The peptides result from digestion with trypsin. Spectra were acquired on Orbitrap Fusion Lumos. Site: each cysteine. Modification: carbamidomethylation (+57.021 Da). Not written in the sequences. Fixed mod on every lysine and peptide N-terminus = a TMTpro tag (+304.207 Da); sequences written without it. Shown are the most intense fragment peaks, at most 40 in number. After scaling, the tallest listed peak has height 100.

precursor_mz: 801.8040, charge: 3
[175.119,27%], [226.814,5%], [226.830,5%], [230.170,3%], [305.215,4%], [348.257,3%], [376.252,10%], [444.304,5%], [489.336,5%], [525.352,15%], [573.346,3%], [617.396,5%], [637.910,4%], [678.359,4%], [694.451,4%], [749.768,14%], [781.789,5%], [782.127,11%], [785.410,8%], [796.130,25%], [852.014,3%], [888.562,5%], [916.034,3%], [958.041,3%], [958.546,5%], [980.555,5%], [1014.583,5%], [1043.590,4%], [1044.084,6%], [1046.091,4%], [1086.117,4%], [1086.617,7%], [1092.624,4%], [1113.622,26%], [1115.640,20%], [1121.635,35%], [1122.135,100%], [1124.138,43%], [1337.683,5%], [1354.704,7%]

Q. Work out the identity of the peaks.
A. y1 175.119, intact tag 305.215, a1 348.257, b1 376.252, y3 444.304, b2 489.336, b5 2+ 525.352, y4 573.346, b4 617.396, b7 2+ 637.910, b8 2+ 694.451, prec-NH3 3+ 796.130, b12 2+ 916.034, y14 2+ 958.041, y14 2+ iso1 958.546, b13 2+ 980.555, y15 2+ 1014.583, y11-NH3 1337.683, y11 1354.704

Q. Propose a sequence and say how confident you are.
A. {"ALGAKPQINAEEEIRR": "confident"}

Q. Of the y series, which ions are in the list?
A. y1, y3, y4, y11, y14 and y15.

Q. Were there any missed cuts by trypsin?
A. 1: after R15.